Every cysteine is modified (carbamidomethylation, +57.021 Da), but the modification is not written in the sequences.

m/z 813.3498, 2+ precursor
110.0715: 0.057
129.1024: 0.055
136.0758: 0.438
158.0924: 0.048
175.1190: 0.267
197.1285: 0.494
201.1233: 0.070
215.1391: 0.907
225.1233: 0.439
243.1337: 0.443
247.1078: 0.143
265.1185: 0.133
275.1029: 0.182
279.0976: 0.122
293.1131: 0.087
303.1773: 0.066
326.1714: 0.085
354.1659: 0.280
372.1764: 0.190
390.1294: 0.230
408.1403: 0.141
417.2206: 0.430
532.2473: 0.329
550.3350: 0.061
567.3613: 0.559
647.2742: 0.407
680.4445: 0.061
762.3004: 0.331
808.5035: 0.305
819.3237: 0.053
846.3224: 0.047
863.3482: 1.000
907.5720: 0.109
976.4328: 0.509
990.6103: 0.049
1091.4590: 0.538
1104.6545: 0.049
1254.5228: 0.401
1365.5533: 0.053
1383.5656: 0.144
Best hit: ELEYDITDDDNQR
Probability correct: 99%
Other contenders: none
Theoretical neutral mass: 1624.6853 Da
Cleavages seen: 11 of 12
Source protein: Translin-associated protein X (LOC118272920, A0A9R0EMS3)
Residues: 155-167
Species: Spodoptera frugiperda
Observed mass: 1624.685 Da
Residues whose order the peaks leave open: E1-L2
Peak labels: 136.0758 = imm Y | 158.0924 = y1-NH3 | 175.1190 = y1 | 215.1391 = a2 | 225.1233 = b2-H2O | 243.1337 = b2 | 265.1185 = internal EY-CO | 275.1029 = internal EY-H2O | 279.0976 = internal YD | 293.1131 = internal EY | 303.1773 = y2 | 354.1659 = b3-H2O | 372.1764 = b3 | 390.1294 = internal EYD-H2O | 408.1403 = internal EYD | 417.2206 = y3 | 532.2473 = y4 | 647.2742 = y5 | 762.3004 = y6 | 846.3224 = y7-NH3 | 863.3482 = y7 | 976.4328 = y8 | 1091.4590 = y9 | 1254.5228 = y10 | 1365.5533 = y11-H2O | 1383.5656 = y11

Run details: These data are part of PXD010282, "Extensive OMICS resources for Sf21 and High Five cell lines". The study's record names Spodoptera frugiperda and Trichoplusia ni. Recorded for this sample: strain: Sf21; material: cells; extract: tryptic peptides, high pH reversed-phase prefractionated; method: MaxQuant Andromeda peak list, HCD FTMS. The digest was prepared with trypsin. Fragment m/z values are singly charged equivalents where a charge could be assigned, and as recorded otherwise.